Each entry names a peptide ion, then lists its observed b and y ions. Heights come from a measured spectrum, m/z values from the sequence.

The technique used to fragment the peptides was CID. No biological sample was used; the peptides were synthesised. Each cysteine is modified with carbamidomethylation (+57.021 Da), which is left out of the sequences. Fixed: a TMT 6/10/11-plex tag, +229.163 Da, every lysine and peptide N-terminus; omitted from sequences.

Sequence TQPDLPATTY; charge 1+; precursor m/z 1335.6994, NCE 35
<pre>
459.2765 15 [b2+]
552.2664 5 [y5+]
556.3292 1 [b3+]
665.3505 2 [y6+]
671.3562 100 [b4+]
784.4402 61 [b5+]
877.4302 10 [y8+]
881.4930 5 [b6+]
952.5301 15 [b7+]
1005.4888 2 [y9+]
1053.5778 15 [b8+]
1154.6255 21 [b9+]
</pre>

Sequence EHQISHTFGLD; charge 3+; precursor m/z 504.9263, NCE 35
<pre>
247.1288 5 [y2+]
248.6395 4 [b2++]
304.1503 3 [y3+]
312.6688 30 [b3++]
359.2128 3 [b1+]
369.2108 5 [b4++]
388.6823 2 [y7++]
445.2243 6 [y8++]
451.2187 100 [y4+]
481.2563 8 [b6++]
496.2717 17 [b2+]
509.2536 3 [y9++]
531.7802 11 [b7++]
552.2664 2 [y5+]
605.3143 12 [b8++]
624.3303 10 [b3+]
633.8251 86 [b9++]
690.3671 77 [b10++]
737.4144 3 [b4+]
776.3574 9 [y7+]
824.4464 1 [b5+]
889.4414 7 [y8+]
</pre>

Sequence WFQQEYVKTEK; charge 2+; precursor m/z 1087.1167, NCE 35
<pre>
376.2757 30 [y1+]
416.2495 39 [b1+]
505.3183 15 [y2+]
531.8498 1 [y5++]
563.3179 28 [b2+]
606.3660 37 [y3+]
613.3815 10 [y6++]
677.9028 2 [y7++]
691.3765 36 [b3+]
741.9321 9 [y8++]
784.4373 16 [b8++]
805.9614 16 [y9++]
819.4351 40 [b4+]
834.9611 16 [b9++]
879.4955 55 [y10++]
899.4824 56 [b10++]
948.4777 79 [b5+]
963.6239 100 [y4+]
1062.6923 39 [y5+]
1111.5410 48 [b6+]
1210.6094 52 [b7+]
1225.7556 85 [y6+]
1354.7982 54 [y7+]
1482.8568 43 [y8+]
1567.8673 53 [b8+]
1610.9154 26 [y9+]
1668.9150 13 [b9+]
1757.9838 52 [y10+]
1797.9576 49 [b10+]
</pre>

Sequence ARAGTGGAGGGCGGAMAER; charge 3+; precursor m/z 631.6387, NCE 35
<pre>
229.1579 4 [b2++]
293.1871 1 [b4++]
301.2073 3 [b1+]
304.1616 3 [y2+]
343.7110 1 [b5++]
372.2217 6 [b6++]
375.1987 10 [y3+]
400.7325 9 [b7++]
426.1786 6 [y8++]
436.2510 13 [b8++]
457.3084 4 [b2+]
464.7617 14 [b9++]
483.2000 1 [y10++]
493.2725 14 [b10++]
506.2391 21 [y4+]
511.7108 3 [y11++]
521.7832 11 [b11++]
547.2293 3 [y12++]
575.7401 4 [y13++]
577.2762 16 [y5+]
585.3670 7 [b4+]
601.7985 33 [b12++]
604.2508 3 [y14++]
634.2977 3 [y6+]
658.8200 46 [b14++]
686.4147 3 [b5+]
691.3192 66 [y7+]
694.3386 94 [b15++]
743.4362 3 [b6+]
759.8588 71 [b16++]
795.3773 53 [b17++]
796.8544 10 [y18++]
800.4576 7 [b7+]
851.3499 19 [y8+]
859.8986 100 [b18++]
871.4948 13 [b8+]
908.3713 14 [y9+]
928.5162 3 [b9+]
965.3928 11 [y10+]
985.5377 4 [b10+]
1022.4142 20 [y11+]
1042.5591 6 [b11+]
1093.4513 3 [y12+]
1150.4728 3 [y13+]
1207.4943 3 [y14+]
</pre>

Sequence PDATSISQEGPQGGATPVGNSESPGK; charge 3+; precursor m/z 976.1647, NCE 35
<pre>
373.7159 2 [y5++]
376.2757 13 [y1+]
433.2972 5 [y2+]
442.2499 6 [b2+]
474.2534 2 [y7++]
502.7641 2 [y8++]
513.2870 6 [b3+]
530.3500 67 [y3+]
552.2983 2 [y9++]
600.8247 46 [y10++]
614.3347 10 [b4+]
617.3820 46 [y4+]
651.3486 48 [y11++]
686.8671 5 [y12++]
701.3668 8 [b5+]
715.3779 9 [y13++]
743.8886 31 [y14++]
746.4246 22 [y5+]
807.9179 2 [y15++]
814.4508 71 [b6+]
833.4566 31 [y6+]
856.4443 27 [y16++]
884.9550 68 [y17++]
901.4828 25 [b7+]
947.4995 13 [y7+]
949.4763 16 [y18++]
1004.5210 74 [y8+]
1013.5056 8 [y19++]
1029.5414 31 [b8+]
1057.0216 42 [y20++]
1103.5895 6 [y9+]
1113.5636 7 [y21++]
1157.0796 6 [y22++]
1158.5840 61 [b9+]
1200.6422 100 [y10+]
1207.6035 5 [y23++]
1215.6055 33 [b10+]
1243.1221 3 [y24++]
1300.6355 2 [y25++]
1301.6898 21 [y11+]
1312.6582 2 [b11+]
1372.7269 3 [y12+]
1429.7484 5 [y13+]
1440.7168 24 [b12+]
1486.7699 5 [y14+]
1497.7383 9 [b13+]
1554.7598 5 [b14+]
1625.7969 20 [b15+]
1726.8445 30 [b16+]
1922.9657 4 [b18+]
</pre>

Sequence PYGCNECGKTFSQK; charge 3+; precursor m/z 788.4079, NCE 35
<pre>
376.2757 14 [y1+]
490.2863 8 [b2+]
504.3343 6 [y2+]
547.3077 4 [b3+]
591.3663 18 [y3+]
598.8738 6 [y6++]
627.3845 12 [y7++]
707.3384 29 [b4+]
738.4348 100 [y4+]
762.8706 31 [b9++]
771.9211 10 [y9++]
813.3945 12 [b10++]
821.3813 8 [b5+]
828.9426 6 [y10++]
839.4824 16 [y5+]
886.9286 20 [b11++]
908.9579 10 [y11++]
930.4446 6 [b12++]
937.4687 35 [y12++]
950.4240 12 [b6+]
994.4739 14 [b13++]
1019.0004 12 [y13++]
1110.4546 4 [b7+]
1167.4761 4 [b8+]
1196.7404 2 [y6+]
</pre>

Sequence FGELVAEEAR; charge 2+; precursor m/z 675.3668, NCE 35
<pre>
246.1561 35 [y2+]
375.1987 37 [y3+]
377.2386 27 [b1+]
434.2601 12 [b2+]
458.7404 1 [y8++]
487.2511 14 [y9++]
504.2412 7 [y4+]
563.3027 100 [b3+]
575.2784 26 [y5+]
676.3867 2 [b4+]
775.4551 88 [b5+]
787.4308 56 [y7+]
846.4922 50 [b6+]
916.4734 11 [y8+]
973.4949 77 [y9+]
975.5349 86 [b7+]
1104.5775 88 [b8+]
1175.6146 43 [b9+]
</pre>

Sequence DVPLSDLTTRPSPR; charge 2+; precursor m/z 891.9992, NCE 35
<pre>
345.1971 5 [b1+]
444.2656 4 [b2+]
456.2565 3 [y4+]
464.2722 3 [y8++]
670.3701 6 [y12++]
713.4053 1 [y6+]
719.9042 100 [y13++]
741.4344 2 [b5+]
804.9434 4 [b13++]
814.4530 21 [y7+]
856.4614 20 [b6+]
927.5370 12 [y8+]
1327.7419 2 [b10+]
1339.7328 3 [y12+]
1438.8013 2 [y13+]
</pre>

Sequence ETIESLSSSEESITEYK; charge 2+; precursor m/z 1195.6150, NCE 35
<pre>
359.2128 15 [b1+]
376.2757 34 [y1+]
460.2605 25 [b2+]
539.3391 69 [y2+]
573.3445 30 [b3+]
614.3190 15 [y8++]
668.3817 26 [y3+]
701.3510 11 [y10++]
702.3871 100 [b4+]
744.8670 2 [y11++]
769.4293 67 [y4+]
789.4192 69 [b5+]
844.9250 2 [y13++]
882.5134 26 [y5+]
902.5032 48 [b6+]
909.4464 2 [y14++]
969.5454 49 [y6+]
989.5353 51 [b7+]
1016.5122 3 [y16++]
1076.5673 12 [b8+]
1098.5880 52 [y7+]
1163.5994 26 [b9+]
1227.6306 13 [y8+]
1292.6420 25 [b10+]
1314.6626 44 [y9+]
1401.6947 45 [y10+]
1421.6844 42 [b11+]
1488.7267 83 [y11+]
1508.7166 18 [b12+]
1601.8108 20 [y12+]
1621.8005 12 [b13+]
1688.8428 44 [y13+]
1722.8483 10 [b14+]
1817.8854 15 [y14+]
1851.8909 10 [b15+]
1930.9695 7 [y15+]
</pre>

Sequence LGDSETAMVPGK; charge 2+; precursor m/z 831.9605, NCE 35
<pre>
343.2543 4 [b1+]
376.2757 14 [y1+]
400.2757 3 [b2+]
433.2972 4 [y2+]
515.3027 46 [b3+]
530.3500 100 [y3+]
531.2968 15 [y8++]
602.3347 4 [b4+]
629.4184 16 [y4+]
731.3773 13 [b5+]
760.4589 10 [y5+]
903.4621 18 [b7+]
932.5436 11 [y7+]
1034.5026 44 [b8+]
1061.5863 2 [y8+]
1133.5710 69 [b9+]
1148.6183 31 [y9+]
1263.6453 1 [y10+]
1287.6453 1 [b11+]
1320.6666 6 [y11+]
</pre>

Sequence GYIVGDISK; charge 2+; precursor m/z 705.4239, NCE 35
<pre>
287.1917 10 [b1+]
376.2757 15 [y1+]
450.2550 39 [b2+]
463.3078 23 [y2+]
562.3317 3 [y8++]
563.3391 53 [b3+]
576.3918 98 [y3+]
662.4075 36 [b4+]
691.4188 9 [y4+]
719.4290 7 [b5+]
748.4402 56 [y5+]
834.4559 100 [b6+]
847.5087 49 [y6+]
947.5400 13 [b7+]
960.5927 21 [y7+]
1034.5720 7 [b8+]
1123.6560 6 [y8+]
</pre>

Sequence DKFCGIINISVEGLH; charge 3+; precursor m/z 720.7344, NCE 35
<pre>
321.1663 1 [y6++]
326.1823 5 [y3+]
345.1971 74 [b1+]
377.7083 1 [y7++]
425.2654 2 [b3++]
455.2249 6 [y4+]
505.2807 8 [b4++]
533.7914 9 [b5++]
554.2933 5 [y5+]
576.3246 6 [y11++]
590.3334 31 [b6++]
641.3253 12 [y6+]
646.8755 30 [b7++]
656.3399 8 [y12++]
702.4550 66 [b2+]
703.8970 58 [b8++]
754.4094 2 [y7+]
760.4390 48 [b9++]
803.9550 17 [b10++]
849.5234 7 [b3+]
853.4892 20 [b11++]
868.4523 12 [y8+]
908.5031 16 [y14++]
918.0105 36 [b12++]
946.5212 100 [b13++]
981.5364 9 [y9+]
1003.0633 69 [b14++]
1179.6597 5 [b6+]
1292.7437 1 [b7+]
1406.7866 2 [b8+]
1458.7410 1 [y13+]
</pre>

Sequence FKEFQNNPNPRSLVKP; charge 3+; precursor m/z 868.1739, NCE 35
<pre>
377.2386 11 [b1+]
432.2732 11 [b3++]
473.3285 32 [y2+]
513.3371 37 [y7++]
569.8367 16 [b5++]
570.3585 21 [y8++]
572.3969 16 [y3+]
618.8849 68 [y9++]
626.8582 26 [b6++]
675.9064 37 [y10++]
683.8796 100 [b7++]
685.4810 16 [y4+]
732.4060 21 [b8++]
732.9279 42 [y11++]
734.4965 53 [b2+]
772.5130 53 [y5+]
789.4275 53 [b9++]
796.9572 32 [y12++]
837.9539 21 [b10++]
916.0044 26 [b11++]
928.6141 5 [y6+]
935.0126 37 [y14++]
959.5204 16 [b12++]
1010.6075 16 [b4+]
1016.0624 21 [b13++]
1025.6669 16 [y7+]
1065.5967 42 [b14++]
1113.6416 47 [y15++]
1138.6661 21 [b5+]
1139.7098 16 [y8+]
1236.7626 21 [y9+]
1252.7090 26 [b6+]
1350.8055 11 [y10+]
1366.7520 58 [b7+]
1464.8484 5 [y11+]
1577.8477 26 [b9+]
1739.9755 5 [y13+]
</pre>

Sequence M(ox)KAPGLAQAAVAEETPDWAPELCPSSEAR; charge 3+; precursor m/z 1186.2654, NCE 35
<pre>
377.2056 1 [b1+]
460.2187 2 [y8++]
549.2627 2 [y5+]
572.3516 1 [b7++]
573.2664 1 [y10++]
608.7850 1 [y11++]
636.3809 2 [b8++]
646.3155 11 [y6+]
707.4180 13 [b10++]
756.9523 17 [b11++]
759.3381 1 [y13++]
792.4708 9 [b12++]
805.5006 7 [b3+]
806.3461 22 [y7+]
807.8645 9 [y14++]
856.9921 26 [b13++]
858.3883 4 [y15++]
902.5534 2 [b4+]
919.4302 6 [y8+]
921.5134 24 [b14++]
922.9096 7 [y16++]
972.0372 53 [b15++]
987.4309 3 [y17++]
1020.5637 10 [b16++]
1022.9495 3 [y18++]
1048.4728 8 [y9+]
1072.6589 6 [b6+]
1078.0771 39 [b17++]
1108.0022 2 [y20++]
1143.6960 35 [b7+]
1145.5255 100 [y10+]
1171.1167 26 [b18++]
1206.6354 61 [b19++]
1207.5500 20 [y22++]
1216.5626 20 [y11+]
1243.0686 3 [y23++]
1255.1617 6 [b20++]
1271.7546 1 [b8+]
1319.6830 13 [b21++]
1328.1215 2 [y25++]
1376.6478 38 [y26++]
1402.6420 17 [y12+]
1412.1664 2 [y27++]
1413.8289 3 [b10+]
1456.2404 18 [b23++]
1512.8972 3 [b11+]
1517.6689 3 [y13+]
1548.2827 2 [b25++]
1583.9343 6 [b12+]
1590.7953 6 [y28++]
1591.7987 9 [b26++]
1614.7217 58 [y14+]
1656.3201 11 [b27++]
1691.8386 11 [b28++]
1712.9769 2 [b13+]
1715.7694 10 [y15+]
1842.0195 7 [b14+]
1844.8120 4 [y16+]
1943.0673 4 [b15+]
1973.8545 3 [y17+]
</pre>